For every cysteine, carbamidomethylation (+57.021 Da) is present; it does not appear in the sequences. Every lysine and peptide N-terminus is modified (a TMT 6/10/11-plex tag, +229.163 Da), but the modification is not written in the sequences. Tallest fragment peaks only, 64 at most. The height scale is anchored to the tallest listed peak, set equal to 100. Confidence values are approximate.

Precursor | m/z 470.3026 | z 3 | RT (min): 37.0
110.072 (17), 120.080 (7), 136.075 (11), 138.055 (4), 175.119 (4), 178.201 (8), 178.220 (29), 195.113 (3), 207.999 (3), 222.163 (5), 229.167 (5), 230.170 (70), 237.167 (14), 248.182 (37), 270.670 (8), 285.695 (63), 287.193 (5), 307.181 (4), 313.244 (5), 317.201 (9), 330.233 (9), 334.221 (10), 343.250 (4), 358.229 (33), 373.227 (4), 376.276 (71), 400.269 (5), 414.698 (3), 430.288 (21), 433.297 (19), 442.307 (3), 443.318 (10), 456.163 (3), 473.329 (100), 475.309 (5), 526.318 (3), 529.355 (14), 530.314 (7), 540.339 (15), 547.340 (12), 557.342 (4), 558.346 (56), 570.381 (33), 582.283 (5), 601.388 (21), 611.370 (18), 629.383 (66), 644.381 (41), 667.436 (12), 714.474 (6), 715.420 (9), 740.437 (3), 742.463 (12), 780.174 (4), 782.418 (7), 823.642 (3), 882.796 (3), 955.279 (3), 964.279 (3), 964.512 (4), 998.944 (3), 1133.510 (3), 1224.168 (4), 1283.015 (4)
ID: QISAIPPPK
Conf.: high, 99%
Chemical formula: C60[13C]8H115N13[15N]2O16; Precursor mass error: +0.3 ppm; Protein: Myotilin (Myot, Q9JIF9); Position in protein: 369-377; Taxon: Mus musculus; Observed mass: 1407.886 Da; Stretches of unproven order: I2-S3
Peak annotations:
110.072 17 none
120.080 7 none
136.075 11 none
138.055 4 none
175.119 4 none
178.201 8 none
178.220 29 none
195.113 3 internal PP
207.999 3 none
222.163 5 none
229.167 5 none
230.170 70 cleaved tag
237.167 14 y2^2+
248.182 37 none
270.670 8 none
285.695 63 y3^2+
287.193 5 none
307.181 4 none
313.244 5 none
317.201 9 none
330.233 9 a1
334.221 10 y4^2+
343.250 4 none
358.229 33 b1
373.227 4 none
376.276 71 y1
400.269 5 none
414.698 3 none
430.288 21 none
433.297 19 none
442.307 3 none
443.318 10 a2
456.163 3 none
473.329 100 y2
475.309 5 none
526.318 3 none
529.355 14 none
530.314 7 none
540.339 15 b3-H2O
547.340 12 none
557.342 4 none
558.346 56 b3
570.381 33 y3
582.283 5 none
601.388 21 a4
611.370 18 b4-H2O
629.383 66 b4
644.381 41 none
667.436 12 y4
714.474 6 a5
715.420 9 none
740.437 3 none
742.463 12 b5
780.174 4 none
782.418 7 none
823.642 3 none
882.796 3 none
955.279 3 none
964.279 3 none
964.512 4 none
998.944 3 none
1133.510 3 none
1224.168 4 none
1283.015 4 none

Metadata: Organism: Mus musculus. Conditions of this sample: run type: fraction series; material: soleus muscle. Protease for the digest: trypsin. Spectra were recorded on LTQ Orbitrap Elite using HCD fragmentation.